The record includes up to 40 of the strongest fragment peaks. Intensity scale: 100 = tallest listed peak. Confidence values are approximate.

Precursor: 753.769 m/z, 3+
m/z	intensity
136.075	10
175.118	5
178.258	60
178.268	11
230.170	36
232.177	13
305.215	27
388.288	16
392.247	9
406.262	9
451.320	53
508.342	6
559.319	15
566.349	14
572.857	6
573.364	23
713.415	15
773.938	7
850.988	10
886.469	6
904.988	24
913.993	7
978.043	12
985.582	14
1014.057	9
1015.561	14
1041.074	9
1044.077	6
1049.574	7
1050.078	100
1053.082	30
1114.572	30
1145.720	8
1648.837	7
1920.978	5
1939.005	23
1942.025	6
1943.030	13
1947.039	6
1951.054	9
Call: (tmtpro)-TH(ox)PETLDK(tmtpro)FDK(tmtpro) (highly likely)
PTMs: a TMTpro tag on the N-terminus, oxidation on H2, a TMTpro tag on K8 and a TMTpro tag on K11
Monoisotopic mass: 2258.2728 Da
Explained intensity: 35%
Neutral mass: 2258.285 Da
Matched peaks:
136.075	10	none
175.118	5	none
178.258	60	none
178.268	11	none
230.170	36	none
232.177	13	none
305.215	27	whole tag
388.288	16	none
392.247	9	none
406.262	9	b1
451.320	53	y1
508.342	6	none
559.319	15	b2
566.349	14	y2
572.857	6	none
573.364	23	y4 2+
713.415	15	y3
773.938	7	b8 2+
850.988	10	y9 2+
886.469	6	b5
904.988	24	b10 2+
913.993	7	none
978.043	12	none
985.582	14	none
1014.057	9	none
1015.561	14	none
1041.074	9	none
1044.077	6	none
1049.574	7	none
1050.078	100	none
1053.082	30	none
1114.572	30	b7
1145.720	8	y4
1648.837	7	none
1920.978	5	none
1939.005	23	none
1942.025	6	none
1943.030	13	none
1947.039	6	none
1951.054	9	none

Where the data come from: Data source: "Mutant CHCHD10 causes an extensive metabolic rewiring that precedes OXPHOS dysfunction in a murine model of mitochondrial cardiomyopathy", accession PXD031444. The specimen is from Mus musculus. The sample: material: heart. Proteins were digested with trypsin. The spectra come from Orbitrap Fusion Lumos, and fragmentation was by HCD.